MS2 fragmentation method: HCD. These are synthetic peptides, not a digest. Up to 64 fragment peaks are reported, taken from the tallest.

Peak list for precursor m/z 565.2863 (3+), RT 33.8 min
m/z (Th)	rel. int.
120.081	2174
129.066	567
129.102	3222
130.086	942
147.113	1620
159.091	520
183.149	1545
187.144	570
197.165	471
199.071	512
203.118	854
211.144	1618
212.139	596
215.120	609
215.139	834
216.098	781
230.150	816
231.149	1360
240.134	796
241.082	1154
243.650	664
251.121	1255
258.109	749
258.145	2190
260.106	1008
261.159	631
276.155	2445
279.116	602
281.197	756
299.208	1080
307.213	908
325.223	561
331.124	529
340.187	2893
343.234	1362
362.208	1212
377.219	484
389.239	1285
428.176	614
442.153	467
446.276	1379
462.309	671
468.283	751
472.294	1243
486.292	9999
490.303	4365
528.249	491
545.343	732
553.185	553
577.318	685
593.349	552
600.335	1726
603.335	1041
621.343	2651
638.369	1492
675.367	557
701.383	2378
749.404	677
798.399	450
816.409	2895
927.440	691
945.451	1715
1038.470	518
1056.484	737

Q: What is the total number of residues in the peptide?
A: Its length is 14 residues.

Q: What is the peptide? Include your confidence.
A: KTIFMQEDTNPLEK
Assignment confidence: 0.99

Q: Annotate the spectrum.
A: F immonium 120.08 | y1-H2O 129.10 | y1-NH3 130.09 | y1 147.11 | PL-CO internal 183.15 | TI-CO internal 187.14 | PL internal 211.14 | b2-H2O 212.14 | TI internal 215.14 | TN internal 216.10 | b2 230.15 | y4++ 243.65 | FM-CO internal 251.12 | QE internal 258.11 | y2-H2O 258.15 | MQ internal 260.11 | IF internal 261.16 | y2 276.16 | FM internal 279.12 | b3-H2O 325.22 | DTN internal 331.12 | PLE internal 340.19 | b3 343.23 | TIF internal 362.21 | y3 389.24 | DTNP internal 428.18 | a4 462.31 | y4-H2O 468.28 | b4-H2O 472.29 | y4 486.29 | b4 490.30 | y9-H2O++ 528.25 | a5 593.35 | y5 600.34 | b5-H2O 603.34 | b5 621.34 | y6 701.38 | b6 749.40 | y7-H2O 798.40 | y7 816.41 | y8-H2O 927.44 | y8 945.45 | y9-NH3 1056.48

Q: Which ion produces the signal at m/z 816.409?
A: The peak at m/z 816.409 comes from y7, that is, the last 7 residues (DTNPLEK), charge 1+.

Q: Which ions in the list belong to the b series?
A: b2, b3, b4, b5 and b6.

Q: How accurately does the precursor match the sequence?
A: The theoretical value, m/z 565.2870, yields a relative error of -1.3 ppm.

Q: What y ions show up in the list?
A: y1, y2, y3, y4, y5, y6, y7 and y8.